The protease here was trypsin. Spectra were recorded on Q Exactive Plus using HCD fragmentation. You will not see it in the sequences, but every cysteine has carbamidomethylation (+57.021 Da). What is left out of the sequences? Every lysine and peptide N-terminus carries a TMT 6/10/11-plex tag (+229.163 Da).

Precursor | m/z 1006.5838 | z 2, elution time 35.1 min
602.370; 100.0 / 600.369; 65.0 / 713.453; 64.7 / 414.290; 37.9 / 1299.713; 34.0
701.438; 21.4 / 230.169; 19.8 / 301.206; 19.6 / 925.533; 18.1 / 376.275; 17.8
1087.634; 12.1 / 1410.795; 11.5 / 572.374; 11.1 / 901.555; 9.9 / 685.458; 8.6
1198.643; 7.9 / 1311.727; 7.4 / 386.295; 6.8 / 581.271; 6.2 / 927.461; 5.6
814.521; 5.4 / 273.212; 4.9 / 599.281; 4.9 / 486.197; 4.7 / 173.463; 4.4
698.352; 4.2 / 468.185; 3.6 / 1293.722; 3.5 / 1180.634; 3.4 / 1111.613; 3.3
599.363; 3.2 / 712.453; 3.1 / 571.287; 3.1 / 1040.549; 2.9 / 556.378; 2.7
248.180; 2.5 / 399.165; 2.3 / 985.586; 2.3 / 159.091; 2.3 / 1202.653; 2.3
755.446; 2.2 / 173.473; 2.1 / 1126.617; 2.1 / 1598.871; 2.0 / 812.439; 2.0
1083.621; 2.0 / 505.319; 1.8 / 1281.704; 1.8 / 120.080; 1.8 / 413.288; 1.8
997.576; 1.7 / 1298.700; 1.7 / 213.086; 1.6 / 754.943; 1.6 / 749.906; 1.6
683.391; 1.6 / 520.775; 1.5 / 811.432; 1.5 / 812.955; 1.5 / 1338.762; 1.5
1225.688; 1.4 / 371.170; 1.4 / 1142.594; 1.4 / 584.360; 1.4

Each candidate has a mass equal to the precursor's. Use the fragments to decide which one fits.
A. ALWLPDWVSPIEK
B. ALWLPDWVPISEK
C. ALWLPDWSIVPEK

C - ALWLPDWSIVPEK.

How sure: high
Identified fragments: 376.275 -> y1, 505.319 -> y2, 602.370 -> y3, 701.438 -> y4, 814.521 -> y5, 901.555 -> y6, 1087.634 -> y7, 1202.653 -> y8, 1299.713 -> y9, 1598.871 -> y11, 301.206 -> b1, 414.290 -> b2, 600.369 -> b3, 713.453 -> b4, 925.533 -> b6, 1111.613 -> b7, 1198.643 -> b8, 1311.727 -> b9, 1410.795 -> b10, 584.360 -> y3-H2O, 1281.704 -> y9-H2O, 1180.634 -> b8-H2O, 1293.722 -> b9-H2O, 273.212 -> a1, 386.295 -> a2, 572.374 -> a3, 685.458 -> a4, 1083.621 -> a7, 997.576 -> parent-H2O++, 213.086 -> PD internal, 399.165 -> PDW internal, 486.197 -> PDWS internal, 599.281 -> PDWSI internal, 698.352 -> PDWSIV internal, 159.091 -> Imm-W, 230.169 -> tag ion